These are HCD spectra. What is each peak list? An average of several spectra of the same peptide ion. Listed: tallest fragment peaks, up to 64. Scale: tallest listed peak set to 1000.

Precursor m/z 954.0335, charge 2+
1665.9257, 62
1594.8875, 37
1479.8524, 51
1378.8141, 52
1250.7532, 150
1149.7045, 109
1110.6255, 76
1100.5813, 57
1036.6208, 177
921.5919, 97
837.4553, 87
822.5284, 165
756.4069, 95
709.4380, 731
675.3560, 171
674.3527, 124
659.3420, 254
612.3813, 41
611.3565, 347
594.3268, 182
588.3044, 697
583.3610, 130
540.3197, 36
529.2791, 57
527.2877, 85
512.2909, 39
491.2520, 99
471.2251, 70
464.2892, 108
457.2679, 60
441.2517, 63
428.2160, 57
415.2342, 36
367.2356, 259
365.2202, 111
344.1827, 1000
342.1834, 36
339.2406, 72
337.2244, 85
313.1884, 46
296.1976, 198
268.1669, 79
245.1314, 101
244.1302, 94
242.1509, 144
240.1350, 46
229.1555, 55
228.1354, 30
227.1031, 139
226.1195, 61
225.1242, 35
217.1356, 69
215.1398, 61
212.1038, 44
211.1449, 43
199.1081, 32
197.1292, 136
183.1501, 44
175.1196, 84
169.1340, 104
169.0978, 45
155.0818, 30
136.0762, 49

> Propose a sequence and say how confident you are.
LQADTQTLDVLPPQVLR (prob. 99%)

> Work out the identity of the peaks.
175.1196 is y1, 612.3813 is y5, 709.4380 is y6, 822.5284 is y7, 921.5919 is y8, 1036.6208 is y9, 1149.7045 is y10, 1250.7532 is y11, 1378.8141 is y12, 1479.8524 is y13, 1594.8875 is y14, 1665.9257 is y15, 242.1509 is b2, 313.1884 is b3, 428.2160 is b4, 225.1242 is b2-NH3

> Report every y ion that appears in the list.
y1, y5, y6, y7, y8, y9, y10, y11, y12, y13, y14 and y15.

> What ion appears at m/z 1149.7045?
The annotation at m/z 1149.7045 is y10, which stands for the last 10 residues (LDVLPPQVLR), charge 1+.

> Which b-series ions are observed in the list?
b2, b3 and b4.